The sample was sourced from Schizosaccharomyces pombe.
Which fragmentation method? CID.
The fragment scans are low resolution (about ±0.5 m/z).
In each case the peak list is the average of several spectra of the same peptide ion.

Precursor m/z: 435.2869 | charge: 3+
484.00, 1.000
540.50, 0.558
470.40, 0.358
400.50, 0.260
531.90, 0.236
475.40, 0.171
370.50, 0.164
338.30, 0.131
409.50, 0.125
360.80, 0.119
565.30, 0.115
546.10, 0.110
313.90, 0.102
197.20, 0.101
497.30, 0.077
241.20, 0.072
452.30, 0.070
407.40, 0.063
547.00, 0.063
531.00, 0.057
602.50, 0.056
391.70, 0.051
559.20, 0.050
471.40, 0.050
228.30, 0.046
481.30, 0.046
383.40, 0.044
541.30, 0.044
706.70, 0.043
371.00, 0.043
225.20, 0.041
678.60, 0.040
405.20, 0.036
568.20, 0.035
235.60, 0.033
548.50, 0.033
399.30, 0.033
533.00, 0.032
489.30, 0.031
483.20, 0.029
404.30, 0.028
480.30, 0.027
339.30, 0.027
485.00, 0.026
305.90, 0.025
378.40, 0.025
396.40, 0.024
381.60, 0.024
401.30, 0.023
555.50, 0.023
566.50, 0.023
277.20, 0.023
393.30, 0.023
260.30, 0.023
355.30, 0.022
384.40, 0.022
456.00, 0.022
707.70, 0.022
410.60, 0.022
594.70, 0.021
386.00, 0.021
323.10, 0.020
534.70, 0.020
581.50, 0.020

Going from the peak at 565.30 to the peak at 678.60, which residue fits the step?
Here the gap is 113.30, a match for leucine or isoleucine (L/I) with its residue mass of 113.08.

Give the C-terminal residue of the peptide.
K = lysine.

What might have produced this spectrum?
E[Glu->pyro-Glu]ILNLLRPLIK (confidence 99%)

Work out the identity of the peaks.
197.20: a2
225.20: b2
260.30: y2
313.90: y5++
338.30: b3
360.80: y9+++
370.50: y6++
470.40: y4
471.40: y4 iso1
484.00: y8++
540.50: y9++
565.30: b5
678.60: b6

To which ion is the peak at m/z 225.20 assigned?
That peak, m/z 225.20, is b2: the first 2 residues (EI), charge 1+.